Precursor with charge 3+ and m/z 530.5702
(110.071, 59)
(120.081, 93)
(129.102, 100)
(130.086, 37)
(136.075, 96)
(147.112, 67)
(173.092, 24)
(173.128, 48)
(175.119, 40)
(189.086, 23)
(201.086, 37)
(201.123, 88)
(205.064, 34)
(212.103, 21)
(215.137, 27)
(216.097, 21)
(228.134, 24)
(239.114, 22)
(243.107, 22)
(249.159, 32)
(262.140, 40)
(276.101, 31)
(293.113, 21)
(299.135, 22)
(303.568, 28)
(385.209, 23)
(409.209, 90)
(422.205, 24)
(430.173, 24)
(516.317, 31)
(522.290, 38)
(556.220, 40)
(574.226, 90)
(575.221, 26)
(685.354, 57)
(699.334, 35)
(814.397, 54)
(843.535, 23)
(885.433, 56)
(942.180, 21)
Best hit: M(+15.99)GAPGSGMAEYLFDK (very strong)
Molecular formula: C69H104N16O23S2
Calculated monoisotopic mass: 1588.6902 Da
Explained intensity: 63%
Bonds covered: 11 of 14
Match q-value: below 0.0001
Fragment annotation: y1-H2O 129.102, Y immonium 136.075, F immonium 120.081, y3 409.209, b7 574.226, y1 147.112, y5 685.354, y7 885.433, y6 814.397, y2 262.140, b7-H2O 556.220, y4 522.290, internal-AE 201.086, y1-NH3 130.086, b2 205.064, b3 276.101, b5 430.173, internal-AE-CO 173.092, internal-PGSG 299.135, b3-CH4SO 212.103, internal-EY 293.113

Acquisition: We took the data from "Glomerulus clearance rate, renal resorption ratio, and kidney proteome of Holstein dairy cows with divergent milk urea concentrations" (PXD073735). Sampled organism(s): Bos taurus. Proteins were proteolysed with trypsin. Measured on Q Exactive HF.